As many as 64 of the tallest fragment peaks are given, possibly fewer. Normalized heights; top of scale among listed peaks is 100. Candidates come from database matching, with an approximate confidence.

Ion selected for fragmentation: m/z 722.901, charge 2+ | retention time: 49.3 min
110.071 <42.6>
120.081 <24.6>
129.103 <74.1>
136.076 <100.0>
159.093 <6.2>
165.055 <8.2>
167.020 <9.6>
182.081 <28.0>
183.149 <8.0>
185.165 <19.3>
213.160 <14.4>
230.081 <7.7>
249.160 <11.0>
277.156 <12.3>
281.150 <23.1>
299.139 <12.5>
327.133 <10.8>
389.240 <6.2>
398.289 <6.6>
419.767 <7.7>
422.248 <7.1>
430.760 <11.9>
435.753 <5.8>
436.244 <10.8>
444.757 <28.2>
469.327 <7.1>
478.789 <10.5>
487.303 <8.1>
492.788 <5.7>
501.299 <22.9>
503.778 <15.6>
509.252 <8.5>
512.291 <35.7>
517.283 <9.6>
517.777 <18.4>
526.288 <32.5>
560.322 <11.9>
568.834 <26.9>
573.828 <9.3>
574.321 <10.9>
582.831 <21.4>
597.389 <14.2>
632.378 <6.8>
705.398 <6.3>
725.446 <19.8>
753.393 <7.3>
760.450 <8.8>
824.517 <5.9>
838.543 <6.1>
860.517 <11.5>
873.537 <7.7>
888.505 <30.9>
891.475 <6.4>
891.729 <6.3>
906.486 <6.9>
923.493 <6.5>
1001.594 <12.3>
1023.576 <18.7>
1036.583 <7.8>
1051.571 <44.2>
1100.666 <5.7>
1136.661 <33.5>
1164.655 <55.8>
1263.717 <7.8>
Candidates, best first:
1. RKLAQQYYLVY	firm
Formula: C69H105N17O17
Calculated monoisotopic mass: 1443.7874 Da
Intensity explained: 58%
Cleavages seen: 8 of 10
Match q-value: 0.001
Species: Homo sapiens
Matched peaks: {"y1": 182.081, "y2": 281.150, "b3": 398.289, "b4": 469.327, "b5": 597.389, "b6": 725.446, "b7": 888.505, "b7++": 444.757, "b8": 1051.571, "b8++": 526.288, "b9": 1164.655, "b9++": 582.831, "b10": 1263.717, "b7-H2O++": 435.753, "b7-NH3++": 436.244, "b8-H2O++": 517.283, "b8-NH3++": 517.777, "b9-H2O++": 573.828, "b9-NH3++": 574.321, "a7": 860.517, "a8": 1023.576, "a9": 1136.661, "internal LV-CO": 185.165, "internal LV": 213.160, "internal YL-CO": 249.160, "internal YL": 277.156, "internal YY-CO": 299.139, "internal YY": 327.133, "immonium Y": 136.076}

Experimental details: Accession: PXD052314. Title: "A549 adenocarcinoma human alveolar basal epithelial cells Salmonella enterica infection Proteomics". Organisms in this study: Escherichia coli and Homo sapiens. The sample: strain: A549; material: cells. Which protease was used? None; the peptides were measured undigested. Fragmentation was carried out by HCD, with Orbitrap Exploris 480 as the instrument.